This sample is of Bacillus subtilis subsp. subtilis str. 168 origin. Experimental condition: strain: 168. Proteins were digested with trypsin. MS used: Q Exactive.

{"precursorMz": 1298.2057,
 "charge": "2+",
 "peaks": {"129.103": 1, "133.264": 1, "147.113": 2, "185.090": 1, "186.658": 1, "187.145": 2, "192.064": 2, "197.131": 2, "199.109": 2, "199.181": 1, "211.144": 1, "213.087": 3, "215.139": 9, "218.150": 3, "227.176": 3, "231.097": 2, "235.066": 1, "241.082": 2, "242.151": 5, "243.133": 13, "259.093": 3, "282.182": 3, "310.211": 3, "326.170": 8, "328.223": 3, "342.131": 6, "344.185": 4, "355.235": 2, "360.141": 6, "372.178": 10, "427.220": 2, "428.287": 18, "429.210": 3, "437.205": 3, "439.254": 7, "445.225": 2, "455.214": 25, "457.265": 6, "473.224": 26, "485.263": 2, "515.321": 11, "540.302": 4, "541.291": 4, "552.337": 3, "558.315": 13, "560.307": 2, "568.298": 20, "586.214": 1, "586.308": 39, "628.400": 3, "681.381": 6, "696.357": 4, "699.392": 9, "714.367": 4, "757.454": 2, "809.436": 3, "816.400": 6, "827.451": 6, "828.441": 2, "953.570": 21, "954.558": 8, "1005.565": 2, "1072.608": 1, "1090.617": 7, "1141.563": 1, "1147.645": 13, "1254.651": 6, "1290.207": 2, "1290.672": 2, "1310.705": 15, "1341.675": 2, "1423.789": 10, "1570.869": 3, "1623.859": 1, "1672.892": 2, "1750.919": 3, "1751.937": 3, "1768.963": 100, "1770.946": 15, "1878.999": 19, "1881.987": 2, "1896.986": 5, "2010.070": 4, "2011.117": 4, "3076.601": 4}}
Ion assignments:
* 147.113 = y1
* 218.150 = y2
* 428.287 = y4
* 515.321 = y5
* 628.400 = y6
* 757.454 = y7
* 953.570 = y9
* 1090.617 = y10
* 1147.645 = y11
* 1310.705 = y12
* 1423.789 = y13
* 1570.869 = y14
* 1768.963 = y16
* 1896.986 = y17
* 2010.070 = y18
* 1005.565 = y18++
* 243.133 = b2
* 372.178 = b3
* 473.224 = b4
* 586.308 = b5
* 699.392 = b6
* 827.451 = b7
* 129.103 = y1-H2O
* 1072.608 = y10-H2O
* 1750.919 = y16-H2O
* 1751.937 = y16-NH3
* 1878.999 = y17-H2O
* 455.214 = b4-H2O
* 568.298 = b5-H2O
* 681.381 = b6-H2O
* 809.436 = b7-H2O
* 215.139 = a2
* 344.185 = a3
* 558.315 = a5
* 185.090 = int(SP)
* 197.131 = int(PV)
* 199.109 = int(PT)
* 199.181 = int(LI-CO)
* 211.144 = int(PL)
* 213.087 = int(ET-H2O)
* 227.176 = int(LI)
* 231.097 = int(ET)
* 241.082 = int(EE-H2O)
* 242.151 = int(IQ)
* 259.093 = int(EE)
* 282.182 = int(PLA)
* 310.211 = int(TLI-H2O)
* 326.170 = int(PVE)
* 328.223 = int(TLI)
* 342.131 = int(EET-H2O)
* 355.235 = int(LIQ)
* 360.141 = int(EET)
* 427.220 = int(EISP)
* 439.254 = int(PVEI)
* 457.265 = int(ETLI)
Ranking:
* IEETLIQPTFIYGHPVEISPLAK (near certain)
Precursor error: -1.1 ppm; Bond coverage: 18 of 22; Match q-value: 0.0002; Residues whose order the peaks leave open: I1-E2, P8-T9, P15-V16, P20-L21